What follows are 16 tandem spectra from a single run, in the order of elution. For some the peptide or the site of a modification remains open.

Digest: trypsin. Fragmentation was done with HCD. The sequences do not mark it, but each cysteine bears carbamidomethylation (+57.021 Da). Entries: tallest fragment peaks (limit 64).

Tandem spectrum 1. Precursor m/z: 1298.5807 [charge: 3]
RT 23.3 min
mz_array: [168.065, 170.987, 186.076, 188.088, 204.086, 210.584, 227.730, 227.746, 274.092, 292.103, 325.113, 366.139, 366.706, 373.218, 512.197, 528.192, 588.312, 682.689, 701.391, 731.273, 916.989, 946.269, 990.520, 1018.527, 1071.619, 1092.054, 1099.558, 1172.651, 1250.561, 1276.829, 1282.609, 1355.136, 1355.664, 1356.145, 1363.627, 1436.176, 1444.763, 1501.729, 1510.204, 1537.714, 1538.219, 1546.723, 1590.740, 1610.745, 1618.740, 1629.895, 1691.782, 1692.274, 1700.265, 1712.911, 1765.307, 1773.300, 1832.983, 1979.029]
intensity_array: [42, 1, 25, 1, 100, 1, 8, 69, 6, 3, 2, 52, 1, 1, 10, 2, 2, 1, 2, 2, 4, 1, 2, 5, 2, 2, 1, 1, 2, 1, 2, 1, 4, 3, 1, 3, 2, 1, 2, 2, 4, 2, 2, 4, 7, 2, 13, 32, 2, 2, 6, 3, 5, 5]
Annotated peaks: 373.22 -> y3 +PTR | 588.31 -> y5 +TN | 701.39 -> y6 +I | 1071.62 -> y10 | 1172.65 -> y11 +T | 1444.76 -> y14 +ANS | 168.07 -> oxonium HexNAc-2H2O | 186.08 -> oxonium HexNAc-H2O | 204.09 -> oxonium HexNAc | 274.09 -> oxonium NeuAc-H2O | 292.10 -> oxonium NeuAc | 366.14 -> oxonium HexHexNAc | 512.20 -> oxonium HexHexNAcFuc | 528.19 -> oxonium Hex2HexNAc | 916.99 -> Y1^2+ | 1018.53 -> Y2^2+ | 1099.56 -> Y3^2+ | 1629.90 -> Y0 | 1832.98 -> Y1 | 1979.03 -> Y1+Fuc
Possible sequences:
1) GKAN[Glycan:HexNAc5Hex5Fuc1NeuAc1]STGTLVITNPTR via the M+1 peak [probable, 90%]
Modified residues: an N-glycan of composition HexNAc5Hex5Fuc1NeuAc1 on N4; Monoisotopic mass: 3891.6989 Da; Order not fixed by the main ion series: G1-K2, A3-S5, G7-V10, T12-N13, P14-R16

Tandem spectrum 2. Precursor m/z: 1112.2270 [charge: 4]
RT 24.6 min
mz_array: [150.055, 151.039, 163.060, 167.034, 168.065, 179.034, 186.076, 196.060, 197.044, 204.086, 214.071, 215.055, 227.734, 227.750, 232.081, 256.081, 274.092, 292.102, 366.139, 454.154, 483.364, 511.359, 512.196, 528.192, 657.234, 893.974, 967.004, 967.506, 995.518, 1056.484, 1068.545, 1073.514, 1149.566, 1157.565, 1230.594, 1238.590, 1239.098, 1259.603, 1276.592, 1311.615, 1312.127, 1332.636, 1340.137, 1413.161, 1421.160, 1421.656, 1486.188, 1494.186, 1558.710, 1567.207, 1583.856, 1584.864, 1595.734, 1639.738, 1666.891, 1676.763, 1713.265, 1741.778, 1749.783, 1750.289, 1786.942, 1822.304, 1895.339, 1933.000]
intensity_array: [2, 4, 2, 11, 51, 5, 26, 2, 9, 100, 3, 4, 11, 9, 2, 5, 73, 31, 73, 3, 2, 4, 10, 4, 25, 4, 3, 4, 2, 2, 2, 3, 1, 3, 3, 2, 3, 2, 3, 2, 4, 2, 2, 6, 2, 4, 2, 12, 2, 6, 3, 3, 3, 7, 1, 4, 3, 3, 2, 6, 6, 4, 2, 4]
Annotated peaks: none made
Possible sequences: no peptide assigned

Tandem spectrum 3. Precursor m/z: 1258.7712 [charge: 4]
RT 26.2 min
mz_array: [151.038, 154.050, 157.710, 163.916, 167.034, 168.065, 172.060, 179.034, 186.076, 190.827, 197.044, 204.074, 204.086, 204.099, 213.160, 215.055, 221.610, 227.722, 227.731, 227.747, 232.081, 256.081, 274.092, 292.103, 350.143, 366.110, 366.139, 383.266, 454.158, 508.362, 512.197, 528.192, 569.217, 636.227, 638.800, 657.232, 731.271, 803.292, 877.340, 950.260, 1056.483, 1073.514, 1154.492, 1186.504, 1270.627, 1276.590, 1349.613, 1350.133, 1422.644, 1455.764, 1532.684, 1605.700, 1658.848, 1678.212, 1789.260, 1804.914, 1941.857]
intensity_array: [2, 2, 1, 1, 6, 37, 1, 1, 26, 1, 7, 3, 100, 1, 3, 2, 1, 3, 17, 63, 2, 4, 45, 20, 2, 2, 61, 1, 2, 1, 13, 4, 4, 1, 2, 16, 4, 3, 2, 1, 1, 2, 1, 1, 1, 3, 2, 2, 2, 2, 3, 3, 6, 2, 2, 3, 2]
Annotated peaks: none made
Possible sequences: none found

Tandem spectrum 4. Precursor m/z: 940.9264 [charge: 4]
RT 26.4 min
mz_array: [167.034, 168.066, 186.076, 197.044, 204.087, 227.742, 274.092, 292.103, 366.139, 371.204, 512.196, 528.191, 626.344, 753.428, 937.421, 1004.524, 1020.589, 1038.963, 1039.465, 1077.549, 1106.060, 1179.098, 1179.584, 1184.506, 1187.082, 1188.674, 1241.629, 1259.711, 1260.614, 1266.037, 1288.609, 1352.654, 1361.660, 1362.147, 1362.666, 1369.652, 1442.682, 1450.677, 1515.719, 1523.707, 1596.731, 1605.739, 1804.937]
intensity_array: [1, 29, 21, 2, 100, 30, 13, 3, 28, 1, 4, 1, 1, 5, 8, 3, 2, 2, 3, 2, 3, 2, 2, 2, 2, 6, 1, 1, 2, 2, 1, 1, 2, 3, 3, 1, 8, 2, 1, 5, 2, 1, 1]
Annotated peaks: 371.20 -> y3 +HSK | 753.43 -> y7 | 1020.59 -> y10 +PAV | 1188.67 -> y12 +PA | 1259.71 -> y13 +A | 168.07 -> oxonium HexNAc-2H2O | 186.08 -> oxonium HexNAc-H2O | 204.09 -> oxonium HexNAc | 366.14 -> oxonium HexHexNAc | 512.20 -> oxonium HexHexNAcFuc | 528.19 -> oxonium Hex2HexNAc | 1004.52 -> Y1^2+ | 1077.55 -> Y1+Fuc^2+ | 1106.06 -> Y2^2+ | 1179.10 -> Y2+Fuc^2+ | 1187.08 -> Y3^2+
Possible sequences:
1) GNLSSSAPAPAVPTALHSK with an N-glycan of about 1956 Da, composition not settled [probable, 90%]

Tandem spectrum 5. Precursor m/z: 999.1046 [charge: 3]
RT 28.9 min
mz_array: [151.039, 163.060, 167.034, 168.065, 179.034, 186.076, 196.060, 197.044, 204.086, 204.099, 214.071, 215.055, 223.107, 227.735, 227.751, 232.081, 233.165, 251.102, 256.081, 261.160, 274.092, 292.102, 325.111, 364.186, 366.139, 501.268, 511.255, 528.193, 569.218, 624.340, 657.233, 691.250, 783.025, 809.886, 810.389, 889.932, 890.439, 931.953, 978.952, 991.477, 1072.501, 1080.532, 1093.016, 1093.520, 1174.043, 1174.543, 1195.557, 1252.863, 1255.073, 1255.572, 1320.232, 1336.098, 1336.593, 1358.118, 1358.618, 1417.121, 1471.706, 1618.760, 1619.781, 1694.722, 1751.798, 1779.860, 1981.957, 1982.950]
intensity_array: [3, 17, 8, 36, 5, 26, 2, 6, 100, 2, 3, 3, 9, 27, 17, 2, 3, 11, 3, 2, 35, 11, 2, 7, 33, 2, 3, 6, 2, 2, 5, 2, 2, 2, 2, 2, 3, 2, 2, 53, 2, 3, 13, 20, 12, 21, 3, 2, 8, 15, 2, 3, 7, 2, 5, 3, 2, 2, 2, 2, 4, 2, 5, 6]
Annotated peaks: 251.10 -> b2 +SY | 364.19 -> b3 +I | 511.26 -> b4 +F | 624.34 -> b5 +I | 223.11 -> a2 | 168.07 -> oxonium HexNAc-2H2O | 186.08 -> oxonium HexNAc-H2O | 204.09 -> oxonium HexNAc | 366.14 -> oxonium HexHexNAc | 528.19 -> oxonium Hex2HexNAc | 783.03 -> Y3^3+ | 889.93 -> Y0^2+ | 991.48 -> Y1^2+ | 1093.02 -> Y2^2+ | 1174.04 -> Y3^2+ | 1255.07 -> Y4^2+ | 1336.10 -> Y5^2+ | 1981.96 -> Y1 | 233.17 -> int IF-CO | 261.16 -> int IF | 890.44 -> Y0^2+ isotope | 1093.52 -> Y2^2+ isotope | 1174.54 -> Y3^2+ isotope | 1255.57 -> Y4^2+ isotope | 1336.59 -> Y5^2+ isotope | 1982.95 -> Y1 isotope
Possible sequences:
1) SYIFIYDGNKNSTTR, glycosylated (about 1216 Da of glycan, composition uncertain) [probable, 90%]

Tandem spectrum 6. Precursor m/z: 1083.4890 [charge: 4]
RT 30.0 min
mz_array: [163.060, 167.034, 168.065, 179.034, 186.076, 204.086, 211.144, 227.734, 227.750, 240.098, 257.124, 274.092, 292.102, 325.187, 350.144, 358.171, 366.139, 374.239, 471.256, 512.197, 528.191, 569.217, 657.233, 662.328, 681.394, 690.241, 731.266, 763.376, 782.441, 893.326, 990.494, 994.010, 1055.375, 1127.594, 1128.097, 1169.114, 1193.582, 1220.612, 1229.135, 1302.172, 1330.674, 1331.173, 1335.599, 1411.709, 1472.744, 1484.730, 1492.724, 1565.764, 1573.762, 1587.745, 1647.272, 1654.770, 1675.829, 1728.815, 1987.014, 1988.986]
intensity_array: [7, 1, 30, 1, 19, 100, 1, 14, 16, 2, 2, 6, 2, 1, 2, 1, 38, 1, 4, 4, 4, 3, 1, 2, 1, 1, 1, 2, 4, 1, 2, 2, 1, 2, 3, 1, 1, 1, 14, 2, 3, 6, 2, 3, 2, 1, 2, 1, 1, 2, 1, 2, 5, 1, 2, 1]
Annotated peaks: 374.24 -> y3 +VQK | 662.33 -> y5 +CQ | 763.38 -> y6 +T | 990.49 -> y8 +NL | 1472.74 -> y13 | 471.26 -> b4 | 681.39 -> b6 +PL | 782.44 -> b7 +T | 325.19 -> b3-H2O | 168.07 -> oxonium HexNAc-2H2O | 186.08 -> oxonium HexNAc-H2O | 204.09 -> oxonium HexNAc | 366.14 -> oxonium HexHexNAc | 512.20 -> oxonium HexHexNAcFuc | 528.19 -> oxonium Hex2HexNAc | 1127.59 -> Y0^2+ | 1229.14 -> Y1^2+ | 1302.17 -> Y1+Fuc^2+ | 1330.67 -> Y2^2+ | 1411.71 -> Y3^2+ | 1492.72 -> Y4^2+ | 1573.76 -> Y5^2+ | 211.14 -> int PL | 257.12 -> int QQ | 358.17 -> int TQQ | 1128.10 -> Y0^2+ isotope | 1331.17 -> Y2^2+ isotope
Possible sequences:
1) ITQQPLTPASQVNLTCQVQK carrying about 2077 Da of N-glycan of unsettled composition [probable, 90%]

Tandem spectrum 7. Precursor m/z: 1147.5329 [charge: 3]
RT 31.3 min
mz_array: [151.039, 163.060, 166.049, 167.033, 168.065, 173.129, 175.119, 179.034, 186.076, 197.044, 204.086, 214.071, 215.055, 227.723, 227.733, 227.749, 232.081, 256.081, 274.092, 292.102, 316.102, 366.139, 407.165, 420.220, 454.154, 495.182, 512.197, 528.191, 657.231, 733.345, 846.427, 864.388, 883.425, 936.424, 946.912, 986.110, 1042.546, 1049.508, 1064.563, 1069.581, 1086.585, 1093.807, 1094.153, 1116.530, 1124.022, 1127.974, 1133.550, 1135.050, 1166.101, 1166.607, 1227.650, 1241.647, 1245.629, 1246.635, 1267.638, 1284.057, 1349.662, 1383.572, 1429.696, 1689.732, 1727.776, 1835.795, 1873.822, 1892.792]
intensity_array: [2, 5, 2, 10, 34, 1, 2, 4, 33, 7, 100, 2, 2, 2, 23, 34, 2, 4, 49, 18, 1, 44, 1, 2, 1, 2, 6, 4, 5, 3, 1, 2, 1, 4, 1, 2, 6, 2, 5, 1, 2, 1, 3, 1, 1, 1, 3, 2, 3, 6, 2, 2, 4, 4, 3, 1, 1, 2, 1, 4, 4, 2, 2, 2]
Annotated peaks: none made
Possible sequences: not identified

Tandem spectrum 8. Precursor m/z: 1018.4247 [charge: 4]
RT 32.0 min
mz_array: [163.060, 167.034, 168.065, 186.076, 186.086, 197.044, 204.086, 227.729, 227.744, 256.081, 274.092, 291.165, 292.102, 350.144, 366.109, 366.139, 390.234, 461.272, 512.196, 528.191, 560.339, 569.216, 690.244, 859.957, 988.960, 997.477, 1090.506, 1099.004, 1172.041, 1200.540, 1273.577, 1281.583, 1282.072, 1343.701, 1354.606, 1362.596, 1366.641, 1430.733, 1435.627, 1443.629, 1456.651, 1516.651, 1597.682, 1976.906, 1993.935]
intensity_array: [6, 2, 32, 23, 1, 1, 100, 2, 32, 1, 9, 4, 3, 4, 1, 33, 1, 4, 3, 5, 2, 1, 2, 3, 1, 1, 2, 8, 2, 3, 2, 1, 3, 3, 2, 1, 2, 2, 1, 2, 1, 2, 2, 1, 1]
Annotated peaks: 291.17 -> y3 +SGK | 390.23 -> y4 +V | 461.27 -> y5 +A | 560.34 -> y6 +V | 1343.70 -> y13 | 1430.73 -> y14 +S | 1516.65 -> b14-NH3 | 168.07 -> oxonium HexNAc-2H2O | 186.08 -> oxonium HexNAc-H2O | 204.09 -> oxonium HexNAc | 366.14 -> oxonium HexHexNAc | 512.20 -> oxonium HexHexNAcFuc | 528.19 -> oxonium Hex2HexNAc | 997.48 -> Y0^2+ | 1099.00 -> Y1^2+ | 1172.04 -> Y1+Fuc^2+ | 1200.54 -> Y2^2+ | 1273.58 -> Y2+Fuc^2+ | 1281.58 -> Y3^2+ | 1362.60 -> Y4^2+ | 1443.63 -> Y5^2+ | 1993.94 -> Y0
Possible sequences:
1) TNSTCSPNLDACLVAVSGK carrying about 2077 Da of N-glycan of unsettled composition [probable, 90%]

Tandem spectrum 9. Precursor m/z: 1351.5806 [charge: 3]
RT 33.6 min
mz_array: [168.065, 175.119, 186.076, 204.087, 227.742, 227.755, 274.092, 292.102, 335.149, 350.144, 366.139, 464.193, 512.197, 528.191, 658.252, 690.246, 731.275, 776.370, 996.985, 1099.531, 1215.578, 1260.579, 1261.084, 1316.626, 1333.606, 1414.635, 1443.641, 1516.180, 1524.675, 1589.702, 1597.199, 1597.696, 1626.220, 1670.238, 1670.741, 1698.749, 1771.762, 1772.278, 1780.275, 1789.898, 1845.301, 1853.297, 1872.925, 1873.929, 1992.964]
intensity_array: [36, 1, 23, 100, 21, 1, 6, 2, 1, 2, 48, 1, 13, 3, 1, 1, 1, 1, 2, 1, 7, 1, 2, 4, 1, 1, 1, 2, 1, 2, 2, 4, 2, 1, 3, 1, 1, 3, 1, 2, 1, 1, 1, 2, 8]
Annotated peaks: 175.12 -> y1 +R | 335.15 -> y2 +C | 464.19 -> y3 +E | 776.37 -> y6 +VNV | 1215.58 -> y10 | 1316.63 -> y11 +T | 168.07 -> oxonium HexNAc-2H2O | 186.08 -> oxonium HexNAc-H2O | 204.09 -> oxonium HexNAc | 274.09 -> oxonium NeuAc-H2O | 292.10 -> oxonium NeuAc | 366.14 -> oxonium HexHexNAc | 512.20 -> oxonium HexHexNAcFuc | 528.19 -> oxonium Hex2HexNAc | 996.99 -> Y1^2+ | 1260.58 -> Y4^2+ | 1789.90 -> Y0 | 1992.96 -> Y1 | 1261.08 -> Y4^2+ isotope
Possible sequences:
1) FLN[Glycan:HexNAc5Hex5Fuc1NeuAc1]VTPNVEVNVECR [probable, 90%]
Modified residues: an N-glycan of composition HexNAc5Hex5Fuc1NeuAc1 on N3; Monoisotopic mass: 4051.6972 Da; Order not fixed by the main ion series: F1-V4, P6-E9, V10-V12

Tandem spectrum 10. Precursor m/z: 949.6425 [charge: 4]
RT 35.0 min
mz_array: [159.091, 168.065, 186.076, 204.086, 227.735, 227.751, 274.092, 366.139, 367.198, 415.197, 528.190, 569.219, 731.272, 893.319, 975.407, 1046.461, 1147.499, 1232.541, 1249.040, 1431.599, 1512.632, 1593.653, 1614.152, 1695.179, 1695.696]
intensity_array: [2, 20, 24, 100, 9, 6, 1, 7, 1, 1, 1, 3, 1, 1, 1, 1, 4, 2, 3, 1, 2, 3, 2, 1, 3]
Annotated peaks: 367.20 -> y3 +GYK | 975.41 -> y8 | 1232.54 -> y11 +SGL | 415.20 -> b3 +LDW | 168.07 -> oxonium HexNAc-2H2O | 186.08 -> oxonium HexNAc-H2O | 204.09 -> oxonium HexNAc | 366.14 -> oxonium HexHexNAc | 528.19 -> oxonium Hex2HexNAc | 1147.50 -> Y1^2+ | 1249.04 -> Y2^2+ | 159.09 -> Imm-W
Possible sequences:
1) LDWLGN[Glycan:HexNAc6Hex3]CSGLNDESYGYK [probable, 90%]
Modified residues: an N-glycan of composition HexNAc6Hex3 on N6; Monoisotopic mass: 3794.5398 Da; Order not fixed by the main ion series: L1-W3, L4-C7, S8-L10, N11-Y15, G16-K18

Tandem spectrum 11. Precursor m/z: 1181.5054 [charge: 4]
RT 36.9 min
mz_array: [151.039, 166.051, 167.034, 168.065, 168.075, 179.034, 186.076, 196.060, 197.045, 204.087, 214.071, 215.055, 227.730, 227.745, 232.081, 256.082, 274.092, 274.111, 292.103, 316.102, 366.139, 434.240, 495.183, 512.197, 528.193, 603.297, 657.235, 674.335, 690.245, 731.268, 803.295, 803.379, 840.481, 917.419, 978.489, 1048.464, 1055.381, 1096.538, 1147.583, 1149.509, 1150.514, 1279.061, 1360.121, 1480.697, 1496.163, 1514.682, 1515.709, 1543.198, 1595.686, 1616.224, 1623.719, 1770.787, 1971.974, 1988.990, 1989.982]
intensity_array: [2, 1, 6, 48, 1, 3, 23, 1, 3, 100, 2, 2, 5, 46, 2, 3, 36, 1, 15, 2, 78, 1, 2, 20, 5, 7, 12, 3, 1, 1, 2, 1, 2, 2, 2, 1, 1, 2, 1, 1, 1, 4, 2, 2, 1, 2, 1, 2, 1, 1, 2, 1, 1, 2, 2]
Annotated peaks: 603.30 -> y5 | 674.34 -> y6 +A | 803.38 -> y7 +E | 917.42 -> y8 +N | 1048.46 -> y9 +M | 1149.51 -> y10 +T | 840.48 -> b8 | 168.07 -> oxonium HexNAc-2H2O | 186.08 -> oxonium HexNAc-H2O | 204.09 -> oxonium HexNAc | 274.09 -> oxonium NeuAc-H2O | 292.10 -> oxonium NeuAc | 366.14 -> oxonium HexHexNAc | 512.20 -> oxonium HexHexNAcFuc | 528.19 -> oxonium Hex2HexNAc | 657.24 -> oxonium HexHexNAcNeuAc | 1096.54 -> Y1^2+ | 1360.12 -> Y4^2+ | 1988.99 -> Y0 | 1150.51 -> y10 isotope | 1989.98 -> Y0 isotope
Possible sequences:
1) AVISLLNETMNEAPEETK plus an N-glycan near 2733 Da; its composition is open, taking the precursor as the M+1 isotope peak [probable, 90%]

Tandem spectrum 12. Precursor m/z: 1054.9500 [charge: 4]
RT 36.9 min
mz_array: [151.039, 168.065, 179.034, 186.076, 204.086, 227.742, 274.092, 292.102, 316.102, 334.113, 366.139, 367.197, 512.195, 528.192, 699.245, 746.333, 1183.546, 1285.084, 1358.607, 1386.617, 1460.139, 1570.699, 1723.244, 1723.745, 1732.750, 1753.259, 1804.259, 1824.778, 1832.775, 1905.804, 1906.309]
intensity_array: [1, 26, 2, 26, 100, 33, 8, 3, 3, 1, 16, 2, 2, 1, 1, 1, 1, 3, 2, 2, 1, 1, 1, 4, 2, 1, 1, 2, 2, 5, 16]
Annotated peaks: none made
Possible sequences: no confident match

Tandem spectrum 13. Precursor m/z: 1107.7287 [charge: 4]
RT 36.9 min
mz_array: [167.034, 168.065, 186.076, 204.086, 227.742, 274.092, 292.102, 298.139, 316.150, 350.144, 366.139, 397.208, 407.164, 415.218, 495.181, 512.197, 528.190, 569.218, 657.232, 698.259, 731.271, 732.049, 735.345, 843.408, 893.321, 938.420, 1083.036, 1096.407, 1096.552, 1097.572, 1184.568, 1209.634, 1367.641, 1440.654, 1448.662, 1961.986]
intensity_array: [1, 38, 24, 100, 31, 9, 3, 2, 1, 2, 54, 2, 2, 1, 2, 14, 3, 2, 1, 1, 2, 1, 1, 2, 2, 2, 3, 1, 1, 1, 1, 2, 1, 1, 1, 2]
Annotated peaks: 735.35 -> y6 | 316.15 -> b3 +DVT | 415.22 -> b4 +V | 843.41 -> b8 | 298.14 -> b3-H2O | 397.21 -> b4-H2O | 1096.55 -> b11-H2O | 1209.63 -> b12-H2O | 168.07 -> oxonium HexNAc-2H2O | 186.08 -> oxonium HexNAc-H2O | 204.09 -> oxonium HexNAc | 274.09 -> oxonium NeuAc-H2O | 292.10 -> oxonium NeuAc | 366.14 -> oxonium HexHexNAc | 512.20 -> oxonium HexHexNAcFuc | 528.19 -> oxonium Hex2HexNAc | 657.23 -> oxonium HexHexNAcNeuAc | 1083.04 -> Y1^2+ | 1184.57 -> Y2^2+ | 1961.99 -> Y0
Possible sequences:
1) DVTVIEGEVATISCQVN[Glycan:HexNAc6Hex5Fuc1NeuAc1]K [probable, 90%]
Modified residues: an N-glycan of composition HexNAc6Hex5Fuc1NeuAc1 on N17; Monoisotopic mass: 4426.8712 Da; Order not fixed by the main ion series: D1-T3, I5-E8, V9-I12, S13-K18

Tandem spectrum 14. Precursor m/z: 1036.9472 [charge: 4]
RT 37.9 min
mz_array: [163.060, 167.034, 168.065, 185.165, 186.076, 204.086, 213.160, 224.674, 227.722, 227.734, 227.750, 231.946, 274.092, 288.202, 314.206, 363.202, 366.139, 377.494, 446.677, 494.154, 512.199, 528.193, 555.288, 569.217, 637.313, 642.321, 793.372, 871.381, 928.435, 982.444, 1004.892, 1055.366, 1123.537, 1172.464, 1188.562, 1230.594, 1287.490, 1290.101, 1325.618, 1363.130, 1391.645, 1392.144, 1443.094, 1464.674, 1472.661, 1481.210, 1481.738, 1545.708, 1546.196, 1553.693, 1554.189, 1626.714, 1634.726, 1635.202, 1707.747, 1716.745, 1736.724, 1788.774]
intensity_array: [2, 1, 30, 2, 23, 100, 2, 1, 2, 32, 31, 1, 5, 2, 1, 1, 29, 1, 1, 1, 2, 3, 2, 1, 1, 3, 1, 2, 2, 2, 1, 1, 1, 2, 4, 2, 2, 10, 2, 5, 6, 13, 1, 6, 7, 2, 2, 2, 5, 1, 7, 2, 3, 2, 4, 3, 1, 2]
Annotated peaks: 288.20 -> y2 +LR | 871.38 -> y6 | 1172.46 -> y9 +EGD | 1287.49 -> y10 +D | 213.16 -> b2 +VL | 314.21 -> b3 +T | 185.17 -> a2 | 168.07 -> oxonium HexNAc-2H2O | 186.08 -> oxonium HexNAc-H2O | 204.09 -> oxonium HexNAc | 366.14 -> oxonium HexHexNAc | 512.20 -> oxonium HexHexNAcFuc | 528.19 -> oxonium Hex2HexNAc | 1188.56 -> Y0^2+ | 1290.10 -> Y1^2+ | 1363.13 -> Y1+Fuc^2+ | 1391.65 -> Y2^2+ | 1464.67 -> Y2+Fuc^2+ | 1472.66 -> Y3^2+ | 1553.69 -> Y4^2+ | 1634.73 -> Y5^2+ | 1392.14 -> Y2^2+ isotope
Possible sequences:
1) VLTLAN[Glycan:HexNAc4Hex5Fuc1]FTTKDEGDYMCELR [probable, 90%]
Modified residues: an N-glycan of composition HexNAc4Hex5Fuc1 on N6; Monoisotopic mass: 4143.7533 Da; Order not fixed by the main ion series: V1-L2, L4-K10, E12-D14, Y15-E18, L19-R20

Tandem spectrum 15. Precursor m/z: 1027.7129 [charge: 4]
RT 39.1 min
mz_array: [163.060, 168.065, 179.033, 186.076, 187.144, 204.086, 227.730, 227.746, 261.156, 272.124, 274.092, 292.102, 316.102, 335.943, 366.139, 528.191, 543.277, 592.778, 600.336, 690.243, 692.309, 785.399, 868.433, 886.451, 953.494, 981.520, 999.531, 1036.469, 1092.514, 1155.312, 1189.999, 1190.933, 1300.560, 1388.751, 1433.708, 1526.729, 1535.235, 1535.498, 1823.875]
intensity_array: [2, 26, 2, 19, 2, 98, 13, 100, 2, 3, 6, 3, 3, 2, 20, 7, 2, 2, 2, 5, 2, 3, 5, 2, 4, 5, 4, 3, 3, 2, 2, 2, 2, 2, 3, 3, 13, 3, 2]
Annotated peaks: 261.16 -> y2 +NK | 692.31 -> y6 | 272.12 -> b3 +AEA | 785.40 -> b8 | 886.45 -> b9 +T | 999.53 -> b10 +L | 868.43 -> b9-H2O | 981.52 -> b10-H2O | 168.07 -> oxonium HexNAc-2H2O | 186.08 -> oxonium HexNAc-H2O | 204.09 -> oxonium HexNAc | 366.14 -> oxonium HexHexNAc | 528.19 -> oxonium Hex2HexNAc | 1433.71 -> Y0^2+ | 1535.24 -> Y1^2+
Possible sequences:
1) AEALGETLTLPGLVSADNGTYTCEAANK plus an N-glycan near 1241 Da; its composition is open [probable, 90%]

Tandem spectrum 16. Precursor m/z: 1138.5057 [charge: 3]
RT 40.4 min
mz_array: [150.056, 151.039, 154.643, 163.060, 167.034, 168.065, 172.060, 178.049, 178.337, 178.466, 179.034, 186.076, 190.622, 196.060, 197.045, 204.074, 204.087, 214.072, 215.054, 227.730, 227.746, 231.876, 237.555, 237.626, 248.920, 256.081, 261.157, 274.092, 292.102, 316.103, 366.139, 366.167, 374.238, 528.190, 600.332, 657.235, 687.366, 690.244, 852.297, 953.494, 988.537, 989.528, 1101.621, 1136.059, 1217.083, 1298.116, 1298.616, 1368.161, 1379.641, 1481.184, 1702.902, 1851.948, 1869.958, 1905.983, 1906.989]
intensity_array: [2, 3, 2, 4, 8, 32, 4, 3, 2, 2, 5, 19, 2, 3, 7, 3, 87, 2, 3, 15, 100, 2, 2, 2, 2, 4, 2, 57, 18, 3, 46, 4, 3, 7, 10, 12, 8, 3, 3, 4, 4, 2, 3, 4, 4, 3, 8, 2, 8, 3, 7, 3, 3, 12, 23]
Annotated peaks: 261.16 -> y3 +GGK | 374.24 -> y4 +L | 600.33 -> y6 +PE | 687.37 -> y7 +S | 988.54 -> y10 +STL | 1101.62 -> y11 +L | 168.07 -> oxonium HexNAc-2H2O | 186.08 -> oxonium HexNAc-H2O | 204.09 -> oxonium HexNAc | 274.09 -> oxonium NeuAc-H2O | 292.10 -> oxonium NeuAc | 366.14 -> oxonium HexHexNAc | 528.19 -> oxonium Hex2HexNAc | 657.24 -> oxonium HexHexNAcNeuAc | 953.49 -> Y1^2+ | 1136.06 -> Y3^2+ | 1217.08 -> Y4^2+ | 1298.12 -> Y5^2+ | 1702.90 -> Y0 | 1905.98 -> Y1 | 1298.62 -> Y5^2+ isotope | 1906.99 -> Y1 isotope
Possible sequences:
1) N[Glycan:HexNAc3Hex5NeuAc1]CTLLLSTLSPELGGK [probable, 90%]
Modified residues: an N-glycan of composition HexNAc3Hex5NeuAc1 on N1; Monoisotopic mass: 3412.4948 Da; Order not fixed by the main ion series: N1-L5, S7-L9, P11-E12, G14-K16